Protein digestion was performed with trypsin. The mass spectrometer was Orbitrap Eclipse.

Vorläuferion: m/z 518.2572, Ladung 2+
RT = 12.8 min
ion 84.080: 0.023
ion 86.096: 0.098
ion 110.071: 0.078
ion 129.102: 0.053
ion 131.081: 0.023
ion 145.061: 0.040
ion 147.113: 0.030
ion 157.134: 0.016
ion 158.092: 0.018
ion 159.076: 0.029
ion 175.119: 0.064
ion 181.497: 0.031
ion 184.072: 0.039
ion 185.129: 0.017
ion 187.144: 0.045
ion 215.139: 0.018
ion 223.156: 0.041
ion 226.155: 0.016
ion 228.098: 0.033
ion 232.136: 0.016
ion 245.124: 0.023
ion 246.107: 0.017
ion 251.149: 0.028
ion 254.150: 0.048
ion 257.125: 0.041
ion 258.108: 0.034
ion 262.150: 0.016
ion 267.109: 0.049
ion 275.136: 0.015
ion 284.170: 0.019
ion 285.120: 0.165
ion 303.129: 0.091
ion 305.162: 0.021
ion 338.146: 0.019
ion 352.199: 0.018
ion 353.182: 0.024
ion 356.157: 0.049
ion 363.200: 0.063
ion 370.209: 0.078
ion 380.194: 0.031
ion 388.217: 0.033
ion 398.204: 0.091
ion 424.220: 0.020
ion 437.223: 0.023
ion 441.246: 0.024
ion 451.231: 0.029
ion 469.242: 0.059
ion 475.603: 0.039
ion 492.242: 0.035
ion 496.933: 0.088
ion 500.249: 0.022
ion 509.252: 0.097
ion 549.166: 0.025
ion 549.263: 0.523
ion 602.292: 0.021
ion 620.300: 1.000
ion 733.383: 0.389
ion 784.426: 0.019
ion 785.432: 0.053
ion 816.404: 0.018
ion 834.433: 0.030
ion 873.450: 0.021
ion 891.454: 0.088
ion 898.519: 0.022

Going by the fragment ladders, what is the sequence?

The precursor at m/z 518.2572, charge 2+, has a neutral mass of 1034.500 Da.

y series, reading in from the C-terminus, initial value water plus a proton (19.018):
y1 175.119: +156.101 = R
y2 262.150: +87.031 = S
y3 363.200: +101.050 = T
y4 492.242: +129.042 = E
y5 549.263: +57.021 = G
y6 620.300: +71.037 = A
y7 733.383: +113.083 = L/I
y8 834.433: +101.050 = T
y9 891.454: +57.021 = G
From the last y ion to the whole peptide (MH+): 144.05 = possibly G + S

b series (read from the N-terminus; start 1.007, a proton):
b2 145.061: +144.054 = possibly G + S
b4 303.129: +158.068 = possibly A + S, or G + T

What the steps support is [gap 144.054]GTLAGETSR; they leave the rest open. Each L may be isoleucine.

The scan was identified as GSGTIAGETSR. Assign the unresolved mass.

144.054 = GS (calculated 144.053)
Total: 1034.499 Da calculated, 1034.500 Da from the precursor.

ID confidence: 0.99
Assigned peaks:
175.119: y1 +R
262.150: y2 +S
363.200: y3 +T
492.242: y4 +E
549.263: y5 +G
275.136: y5 2+
620.300: y6 +A
733.383: y7 +I
834.433: y8 +T
891.454: y9 +G
145.061: b2 +GS
303.129: b4 +GT
158.092: y1-NH3
245.124: y2-NH3
602.292: y6-H2O
873.450: y9-H2O
437.223: y9-H2O 2+
184.072: b3-H2O
285.120: b4-H2O
398.204: b5-H2O
469.242: b6-H2O
509.252: prec-H2O 2+
131.081: internal-GT-CO
157.134: internal-IA-CO
159.076: internal-GT
185.129: internal-IA
187.144: internal-TI-CO
215.139: internal-TI
228.098: internal-SGT-H2O
246.107: internal-SGT
258.108: internal-AGE
86.096: imm(L/I)